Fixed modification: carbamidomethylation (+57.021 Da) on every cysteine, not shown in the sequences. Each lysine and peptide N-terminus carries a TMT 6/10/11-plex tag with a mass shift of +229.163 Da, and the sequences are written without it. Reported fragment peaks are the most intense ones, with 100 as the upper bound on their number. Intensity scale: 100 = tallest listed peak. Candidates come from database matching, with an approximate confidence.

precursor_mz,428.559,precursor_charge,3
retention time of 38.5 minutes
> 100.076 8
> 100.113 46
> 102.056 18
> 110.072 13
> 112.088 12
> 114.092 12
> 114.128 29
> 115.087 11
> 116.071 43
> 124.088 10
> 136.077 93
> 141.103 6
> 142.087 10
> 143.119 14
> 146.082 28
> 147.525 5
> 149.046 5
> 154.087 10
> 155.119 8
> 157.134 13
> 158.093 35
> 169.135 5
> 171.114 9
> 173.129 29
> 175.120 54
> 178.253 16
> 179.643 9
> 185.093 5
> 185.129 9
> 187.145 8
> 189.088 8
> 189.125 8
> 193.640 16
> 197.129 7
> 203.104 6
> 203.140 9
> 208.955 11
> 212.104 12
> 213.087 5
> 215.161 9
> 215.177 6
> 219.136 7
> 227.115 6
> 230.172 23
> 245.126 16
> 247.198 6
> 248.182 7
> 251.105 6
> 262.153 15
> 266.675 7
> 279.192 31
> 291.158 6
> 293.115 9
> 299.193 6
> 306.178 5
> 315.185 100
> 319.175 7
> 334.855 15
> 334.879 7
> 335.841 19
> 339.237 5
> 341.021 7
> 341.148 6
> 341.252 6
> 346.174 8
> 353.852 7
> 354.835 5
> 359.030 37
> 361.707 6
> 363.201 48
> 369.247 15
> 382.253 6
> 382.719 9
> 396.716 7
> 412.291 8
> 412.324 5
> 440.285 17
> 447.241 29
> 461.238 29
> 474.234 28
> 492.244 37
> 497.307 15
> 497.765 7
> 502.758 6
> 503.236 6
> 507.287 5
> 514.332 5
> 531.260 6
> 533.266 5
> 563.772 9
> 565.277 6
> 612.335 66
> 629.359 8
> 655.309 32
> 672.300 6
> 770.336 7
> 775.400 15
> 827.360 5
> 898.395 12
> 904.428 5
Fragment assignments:
m/z 112.088: imm(R-NH3)
m/z 136.077: imm(Y)
m/z 158.093: y1-NH3+
m/z 175.120: y1+
m/z 189.088: int. TS
m/z 193.640: b1++
m/z 230.172: whole tag
m/z 245.126: y2-NH3+
m/z 262.153: y2+
m/z 293.115: int. YQ(+0.98)
m/z 306.178: b4-H2O++
m/z 315.185: b4++
m/z 346.174: y3-NH3+
m/z 363.201: y3+
m/z 396.716: b5++
m/z 440.285: b2-NH3+
m/z 461.238: b6++
m/z 474.234: y4-H2O+
m/z 492.244: y4+
m/z 497.307: b3-NH3+
m/z 502.758: b7-H2O++
m/z 514.332: b3+
m/z 612.335: b4-NH3+
m/z 629.359: b4+
m/z 655.309: y5+
m/z 770.336: y6+
m/z 775.400: b5-NH3+
m/z 827.360: y7+
m/z 898.395: y8+
Peptide: RAGDYQ(+0.98)TSR [0.99]
Modifications: deamidation on Q6; Elemental formula: C50[13C]4H87N16[15N]O19; Matched intensity: 48%; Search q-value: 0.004; Protein: Extracellular solute-binding protein family 5 (Dhaf_3016, B8FZX8); Protein positions: 435-443; Species: Desulfitobacterium hafniense

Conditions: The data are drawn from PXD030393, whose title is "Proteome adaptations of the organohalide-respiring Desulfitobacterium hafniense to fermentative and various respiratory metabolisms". Species: Desulfitobacterium hafniense DCB-2. Sample conditions: strain: DCB-2; material: cells; extract: OFF-Gel peptide fraction; fraction: 12. enzyme=trypsin. Peptides were fragmented with HCD and the spectra were recorded on Orbitrap Fusion Lumos.